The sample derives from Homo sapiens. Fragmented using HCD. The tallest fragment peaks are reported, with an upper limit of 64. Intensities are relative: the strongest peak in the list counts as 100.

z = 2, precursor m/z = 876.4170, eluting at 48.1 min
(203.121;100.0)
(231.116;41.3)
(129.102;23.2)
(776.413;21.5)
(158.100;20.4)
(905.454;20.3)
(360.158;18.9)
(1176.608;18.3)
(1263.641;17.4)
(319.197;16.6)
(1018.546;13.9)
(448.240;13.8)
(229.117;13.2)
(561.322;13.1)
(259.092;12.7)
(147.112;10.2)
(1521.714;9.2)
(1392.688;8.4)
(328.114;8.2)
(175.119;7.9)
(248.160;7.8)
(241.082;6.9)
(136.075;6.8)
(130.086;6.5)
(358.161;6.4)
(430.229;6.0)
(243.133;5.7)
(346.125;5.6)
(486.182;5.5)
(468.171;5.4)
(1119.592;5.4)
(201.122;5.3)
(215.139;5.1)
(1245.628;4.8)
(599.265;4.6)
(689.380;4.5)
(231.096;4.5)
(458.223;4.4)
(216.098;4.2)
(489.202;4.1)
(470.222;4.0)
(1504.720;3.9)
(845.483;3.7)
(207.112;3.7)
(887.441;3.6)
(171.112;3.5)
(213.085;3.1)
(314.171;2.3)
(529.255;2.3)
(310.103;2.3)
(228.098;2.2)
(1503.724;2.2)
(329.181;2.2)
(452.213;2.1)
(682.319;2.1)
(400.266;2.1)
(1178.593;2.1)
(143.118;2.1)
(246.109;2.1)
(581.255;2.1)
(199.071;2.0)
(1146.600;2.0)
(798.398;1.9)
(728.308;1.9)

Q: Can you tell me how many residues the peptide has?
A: It contains 16 residues.

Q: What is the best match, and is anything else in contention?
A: MVEESGTLESQLEATK
Confidence: confident
Other possibilities: none found

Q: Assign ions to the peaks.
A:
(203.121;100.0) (a2+)
(231.116;41.3) (b2+)
(129.102;23.2) (y1-H2O+)
(776.413;21.5) (y7+)
(158.100;20.4) (n/a)
(905.454;20.3) (y8+)
(360.158;18.9) (b3+)
(1176.608;18.3) (y11+)
(1263.641;17.4) (y12+)
(319.197;16.6) (y3+)
(1018.546;13.9) (y9+)
(448.240;13.8) (y4+)
(229.117;13.2) (int. VE)
(561.322;13.1) (y5+)
(259.092;12.7) (int. EE)
(147.112;10.2) (y1+)
(1521.714;9.2) (y14+)
(1392.688;8.4) (y13+)
(328.114;8.2) (int. EES-H2O)
(175.119;7.9) (n/a)
(248.160;7.8) (y2+)
(241.082;6.9) (int. EE-H2O)
(136.075;6.8) (n/a)
(130.086;6.5) (y1-NH3+)
(358.161;6.4) (int. VEE)
(430.229;6.0) (y4-H2O+)
(243.133;5.7) (int. LE)
(346.125;5.6) (int. EES)
(486.182;5.5) (n/a)
(468.171;5.4) (n/a)
(1119.592;5.4) (y10+)
(201.122;5.3) (int. VE-CO)
(215.139;5.1) (int. TL)
(1245.628;4.8) (y12-H2O+)
(599.265;4.6) (n/a)
(689.380;4.5) (y6+)
(231.096;4.5) (int. EE-CO)
(458.223;4.4) (int. LESQ)
(216.098;4.2) (int. SQ)
(489.202;4.1) (b4+)
(470.222;4.0) (n/a)
(1504.720;3.9) (y14-H2O+ isotope)
(845.483;3.7) (n/a)
(207.112;3.7) (n/a)
(887.441;3.6) (y8-H2O+)
(171.112;3.5) (n/a)
(213.085;3.1) (n/a)
(314.171;2.3) (int. LEA)
(529.255;2.3) (n/a)
(310.103;2.3) (n/a)
(228.098;2.2) (int. SGT-H2O)
(1503.724;2.2) (y14-H2O+)
(329.181;2.2) (int. SQL)
(452.213;2.1) (n/a)
(682.319;2.1) (n/a)
(400.266;2.1) (n/a)
(1178.593;2.1) (n/a)
(143.118;2.1) (n/a)
(246.109;2.1) (int. SGT)
(581.255;2.1) (n/a)
(199.071;2.0) (n/a)
(1146.600;2.0) (n/a)
(798.398;1.9) (n/a)
(728.308;1.9) (n/a)

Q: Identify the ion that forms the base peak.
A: m/z 203.121 is labelled a2+, which refers to the first 2 residues (MV), charge 1+, minus CO.

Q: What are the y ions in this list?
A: y1, y2, y3, y4, y5, y6, y7, y8, y9, y10, y11, y12, y13 and y14.

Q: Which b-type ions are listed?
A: b2, b3 and b4.